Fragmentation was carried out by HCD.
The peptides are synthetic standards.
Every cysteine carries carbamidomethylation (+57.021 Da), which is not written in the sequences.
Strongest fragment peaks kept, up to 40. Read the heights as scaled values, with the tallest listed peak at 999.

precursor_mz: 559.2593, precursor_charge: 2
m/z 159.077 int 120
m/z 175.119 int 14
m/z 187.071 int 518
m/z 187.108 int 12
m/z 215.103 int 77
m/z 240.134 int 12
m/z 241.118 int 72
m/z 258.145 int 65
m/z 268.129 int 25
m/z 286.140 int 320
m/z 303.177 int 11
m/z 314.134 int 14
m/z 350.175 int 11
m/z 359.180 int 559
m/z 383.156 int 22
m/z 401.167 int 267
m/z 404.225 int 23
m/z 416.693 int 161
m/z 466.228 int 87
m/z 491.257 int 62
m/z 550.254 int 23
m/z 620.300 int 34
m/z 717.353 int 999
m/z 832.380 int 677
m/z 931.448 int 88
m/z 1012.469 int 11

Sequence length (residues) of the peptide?
10 residues.

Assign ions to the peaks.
{"y(1) +R": 175.119, "y(2) +Q": 303.177, "y(3) +T": 404.225, "y(4) +S": 491.257, "y(5) +E": 620.300, "y(6) +P": 717.353, "y(6)^2": 359.180, "y(7) +D": 832.380, "y(7)^2": 416.693, "y(8) +V": 931.448, "y(8)^2": 466.228, "b(2) +DA": 187.071, "b(3) +V": 286.140, "b(4) +D": 401.167, "y(6)-H2O^2": 350.175, "b(3)-H2O": 268.129, "b(4)-H2O": 383.156, "a(2)": 159.077, "a(3)": 258.145, "precursor-H2O^2": 550.254, "int VD-CO": 187.108, "int VD": 215.103, "int PES": 314.134}

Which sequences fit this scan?
DAVDPESTQR
How sure: very strong
Close rivals: none

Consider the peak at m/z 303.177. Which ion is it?
m/z 303.177 = y(2); the last 2 residues (QR), charge 1+.

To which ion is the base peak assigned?
The identity of the m/z 717.353 peak is y(6): the last 6 residues (PESTQR), charge 1+.